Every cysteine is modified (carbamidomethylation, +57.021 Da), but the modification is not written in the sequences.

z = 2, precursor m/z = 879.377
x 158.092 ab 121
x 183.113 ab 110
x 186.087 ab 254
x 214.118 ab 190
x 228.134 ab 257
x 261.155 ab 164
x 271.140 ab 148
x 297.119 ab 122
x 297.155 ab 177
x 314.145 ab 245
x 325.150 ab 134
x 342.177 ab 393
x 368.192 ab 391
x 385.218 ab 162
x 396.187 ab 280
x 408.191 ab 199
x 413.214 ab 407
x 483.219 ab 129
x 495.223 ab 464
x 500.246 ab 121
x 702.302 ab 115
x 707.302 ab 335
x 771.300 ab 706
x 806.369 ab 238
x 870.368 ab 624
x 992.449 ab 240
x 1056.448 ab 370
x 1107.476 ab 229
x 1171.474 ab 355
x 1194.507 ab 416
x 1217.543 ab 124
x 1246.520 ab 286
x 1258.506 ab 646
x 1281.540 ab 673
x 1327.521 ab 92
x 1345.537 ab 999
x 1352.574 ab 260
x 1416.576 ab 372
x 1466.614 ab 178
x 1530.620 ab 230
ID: AGVNASSDWVM(+15.99)ESM(+15.99)NK
Certainty: very strong
Mods: oxidation on M11 and oxidation on M14 | Chemical formula: C71H112N20O28S2 | Calculated mass: 1756.7396 Da | Intensity explained: 88% | Bond coverage: 11 of 15
Matched peaks:
| m/z | ion |
|---|---|
| 158.09 | int NA-CO |
| 186.09 | int NA |
| 214.12 | int VN |
| 228.13 | b3 |
| 261.16 | y2 |
| 271.14 | int GVN |
| 325.15 | b4-NH3 |
| 342.18 | b4 |
| 385.22 | a5 |
| 396.19 | b5-NH3 |
| 408.19 | y3 |
| 413.21 | b5 |
| 483.22 | b6-NH3 |
| 495.22 | y4 |
| 500.25 | b6 |
| 702.30 | b8 |
| 707.30 | y6-CH4SO |
| 771.30 | y6 |
| 806.37 | y7-CH4SO |
| 870.37 | y7 |
| 992.45 | y8-CH4SO |
| 1056.45 | y8 |
| 1107.48 | y9-CH4SO |
| 1171.47 | y9 |
| 1194.51 | y10-CH4SO |
| 1258.51 | y10 |
| 1281.54 | y11-CH4SO |
| 1327.52 | y11-H2O |
| 1345.54 | y11 |
| 1352.57 | y12-CH4SO |
| 1416.58 | y12 |
| 1466.61 | y13-CH4SO |
| 1530.62 | y13 |

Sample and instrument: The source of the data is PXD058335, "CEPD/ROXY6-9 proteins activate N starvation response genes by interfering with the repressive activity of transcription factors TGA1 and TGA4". Organism(s): Arabidopsis thaliana. Peptides were produced with trypsin as the protease. The data come from Q Exactive HF. Note that fragments of known charge are reported as if singly charged.